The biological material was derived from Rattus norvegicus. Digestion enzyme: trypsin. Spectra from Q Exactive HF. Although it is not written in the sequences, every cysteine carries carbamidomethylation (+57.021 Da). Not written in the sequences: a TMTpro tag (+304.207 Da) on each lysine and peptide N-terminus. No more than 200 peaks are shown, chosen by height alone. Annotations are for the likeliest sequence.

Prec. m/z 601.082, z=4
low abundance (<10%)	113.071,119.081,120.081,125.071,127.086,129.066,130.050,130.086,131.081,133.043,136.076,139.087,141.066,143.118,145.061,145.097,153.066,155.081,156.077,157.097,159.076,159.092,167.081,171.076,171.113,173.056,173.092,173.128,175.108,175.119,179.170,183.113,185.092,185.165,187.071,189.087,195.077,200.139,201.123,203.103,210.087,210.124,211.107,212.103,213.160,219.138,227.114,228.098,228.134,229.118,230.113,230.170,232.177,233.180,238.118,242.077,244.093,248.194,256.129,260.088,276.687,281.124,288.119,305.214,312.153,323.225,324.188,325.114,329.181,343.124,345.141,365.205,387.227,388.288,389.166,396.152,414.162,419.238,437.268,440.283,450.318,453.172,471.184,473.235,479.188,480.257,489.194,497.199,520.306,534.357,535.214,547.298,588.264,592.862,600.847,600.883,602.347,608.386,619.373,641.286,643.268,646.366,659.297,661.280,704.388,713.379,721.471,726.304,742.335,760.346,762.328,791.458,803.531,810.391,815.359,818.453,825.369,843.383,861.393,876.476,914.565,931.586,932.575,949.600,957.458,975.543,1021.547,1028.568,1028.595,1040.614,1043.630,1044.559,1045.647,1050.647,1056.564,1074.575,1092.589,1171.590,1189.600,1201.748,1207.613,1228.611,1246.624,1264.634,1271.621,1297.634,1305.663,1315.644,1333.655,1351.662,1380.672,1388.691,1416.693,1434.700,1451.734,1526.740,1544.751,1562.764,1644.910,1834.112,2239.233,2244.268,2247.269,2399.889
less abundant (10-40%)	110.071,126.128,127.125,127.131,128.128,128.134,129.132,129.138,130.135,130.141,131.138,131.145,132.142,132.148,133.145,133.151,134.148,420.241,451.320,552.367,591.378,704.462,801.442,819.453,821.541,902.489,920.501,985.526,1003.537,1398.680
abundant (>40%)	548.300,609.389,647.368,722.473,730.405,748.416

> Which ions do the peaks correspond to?
451.32 = y1 +K | 552.37 = y2 +T | 276.69 = y2^2 | 609.39 = y3 +G | 722.47 = y4 +I | 821.54 = y5 +V | 949.60 = y6 +Q | 1050.65 = y7 +T | 420.24 = b1 +N[Deamidated] | 548.30 = b2 +Q | 647.37 = b3 +V | 748.42 = b4 +T | 819.45 = b5 +A | 920.50 = b6 +T | 1021.55 = b7 +T | 1092.59 = b8 +A | 1207.61 = b9 +D | 1264.63 = b10 +G | 1351.66 = b11 +S | 534.36 = y2-H2O | 591.38 = y3-H2O | 704.46 = y4-H2O | 803.53 = y5-H2O | 931.59 = y6-H2O | 932.58 = y6-NH3 | 646.37 = y10-H2O^2 | 818.45 = y14-H2O^2 | 730.41 = b4-H2O | 801.44 = b5-H2O | 902.49 = b6-H2O | 1003.54 = b7-H2O | 1074.58 = b8-H2O | 1189.60 = b9-H2O | 1246.62 = b10-H2O | 1333.66 = b11-H2O | 1434.70 = b12-H2O | 1562.76 = b13-H2O | 520.31 = a2 | 619.37 = a3 | 791.46 = a5 | 131.08 = int(GT-CO) | 141.07 = int(GT-H2O) | 143.12 = int(IG-CO) | 145.06 = int(GS) | 145.10 = int(TA-CO) | 155.08 = int(TA-H2O) | 159.08 = int(GT) | 171.08 = int(ST-H2O) | 171.11 = int(IG) | 173.06 = int(DG) | 173.09 = int(TA) | 173.13 = int(VT-CO) | 175.11 = int(TT-CO) | 183.11 = int(VT-H2O) | 185.09 = int(TT-H2O) | 185.17 = int(VI-CO) | 187.07 = int(AD) | 189.09 = int(ST) | 200.14 = int(QV-CO) | 201.12 = int(VT) | 203.10 = int(TT) | 212.10 = int(TQ-H2O) | 213.16 = int(VI) | 228.13 = int(QV) | 230.11 = int(TQ) | 242.08 = int(DGS-H2O) | 244.09 = int(ADG) | 260.09 = int(DGS) | 288.12 = int(TAD) | 329.18 = int(QVT) | 345.14 = int(TADG) | 389.17 = int(TTAD) | 305.21 = cleaved tag | 126.13 = reporter ion | 127.13 = reporter ion | 127.13 = reporter ion | 128.13 = reporter ion | 128.13 = reporter ion | 129.13 = reporter ion | 129.14 = reporter ion | 130.14 = reporter ion | 130.14 = reporter ion | 131.14 = reporter ion | 131.15 = reporter ion | 132.14 = reporter ion | 132.15 = reporter ion | 133.15 = reporter ion | 133.15 = reporter ion | 134.15 = reporter ion

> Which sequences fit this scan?
N[Deamidated]QVTATTADGSTQVIGTK (99%)

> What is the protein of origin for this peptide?
Dihydrolipoyl dehydrogenase, mitochondrial (Dld, Q6P6R2), residues 160 to 177.

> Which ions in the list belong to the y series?
y1, y2, y3, y4, y5, y6 and y7.

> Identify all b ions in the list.
b1, b2, b3, b4, b5, b6, b7, b8, b9, b10 and b11.